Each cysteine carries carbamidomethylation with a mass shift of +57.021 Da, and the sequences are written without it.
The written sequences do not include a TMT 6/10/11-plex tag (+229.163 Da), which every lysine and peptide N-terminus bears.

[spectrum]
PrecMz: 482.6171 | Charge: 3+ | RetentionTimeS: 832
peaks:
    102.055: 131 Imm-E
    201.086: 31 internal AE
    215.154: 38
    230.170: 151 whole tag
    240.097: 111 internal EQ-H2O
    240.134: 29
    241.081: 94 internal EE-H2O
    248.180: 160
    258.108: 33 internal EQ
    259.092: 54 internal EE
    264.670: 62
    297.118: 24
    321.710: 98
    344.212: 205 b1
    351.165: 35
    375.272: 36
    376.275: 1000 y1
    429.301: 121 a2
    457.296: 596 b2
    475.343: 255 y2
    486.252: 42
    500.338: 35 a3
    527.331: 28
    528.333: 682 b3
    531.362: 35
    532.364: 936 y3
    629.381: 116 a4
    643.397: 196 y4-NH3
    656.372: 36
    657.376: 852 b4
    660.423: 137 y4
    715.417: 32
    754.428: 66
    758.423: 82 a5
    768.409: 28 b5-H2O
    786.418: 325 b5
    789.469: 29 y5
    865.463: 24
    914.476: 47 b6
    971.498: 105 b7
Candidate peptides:
1) NIAEEQGVK (confidence 0.99)
Modifications: only the fixed ones
Molecular formula: C57[13C]8H110N14[15N]2O20
Calculated monoisotopic mass: 1444.8291 Da
Precursor mass error: +0.2 ppm
Explained intensity: 90%
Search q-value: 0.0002
From protein: peptidylprolyl isomerase (CTHT_0030680, G0S447)
Protein positions: 488-496
Neutral mass: 1444.829 Da

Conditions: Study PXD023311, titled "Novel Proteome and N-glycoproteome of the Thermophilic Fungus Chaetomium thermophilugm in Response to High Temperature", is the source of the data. The sample derives from Thermochaetoides thermophila. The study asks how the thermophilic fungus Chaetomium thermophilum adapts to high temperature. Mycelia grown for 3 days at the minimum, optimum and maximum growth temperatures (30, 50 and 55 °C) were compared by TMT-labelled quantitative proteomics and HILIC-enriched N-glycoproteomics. Recorded for this sample: strain: CGMCC 3.17990; material: mycelium; medium: CCM medium; time: 3 days growth; temperature: 30, 50 and 55 °C mixed in one TMT set; fraction: 9. The enzyme used for digestion was trypsin. Recorded with HCD fragmentation (instrument: Q Exactive Plus).